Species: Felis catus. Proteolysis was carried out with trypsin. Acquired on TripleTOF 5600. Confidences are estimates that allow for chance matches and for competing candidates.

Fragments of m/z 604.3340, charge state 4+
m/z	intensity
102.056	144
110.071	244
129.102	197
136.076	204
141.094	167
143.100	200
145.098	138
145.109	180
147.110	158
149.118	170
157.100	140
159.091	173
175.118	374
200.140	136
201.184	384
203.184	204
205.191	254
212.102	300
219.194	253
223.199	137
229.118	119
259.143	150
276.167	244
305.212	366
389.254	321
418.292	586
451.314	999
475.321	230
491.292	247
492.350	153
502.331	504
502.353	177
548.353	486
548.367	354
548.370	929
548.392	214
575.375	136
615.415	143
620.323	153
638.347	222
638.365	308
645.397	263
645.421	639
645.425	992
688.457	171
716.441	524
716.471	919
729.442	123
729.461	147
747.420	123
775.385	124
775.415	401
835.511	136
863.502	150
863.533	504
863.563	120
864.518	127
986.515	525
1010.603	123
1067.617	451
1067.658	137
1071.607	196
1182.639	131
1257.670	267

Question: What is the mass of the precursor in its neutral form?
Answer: A neutral mass of 2413.307 Da follows from (m/z − 1.00728) × 4.

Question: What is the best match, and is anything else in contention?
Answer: (+304.21)-WFHPNITGVEAENLLLTR (prob. 0.99)

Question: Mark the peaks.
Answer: y1 (175.12), y2 (276.17), y3 (389.25), y4 (502.33), y5 (615.42), y6 (729.46), b1 (491.29), b2 (638.37), b3 (775.42), b5 (986.52), b8 (1257.67), y2-NH3 (259.14), b7-H2O (1182.64), b8-H2O²⁺ (620.32), a3 (747.42), Imm-E (102.06), Imm-H (110.07), Imm-W (159.09), cleaved tag (305.21)
Likely interfering peptide: (+304.21)-IGQLFFGVPPK(+304.21) [z=3] - b2 (475.32), y2 (548.37), y3 (645.43), b5 (863.53), b6 (1010.60), b7 (1067.62)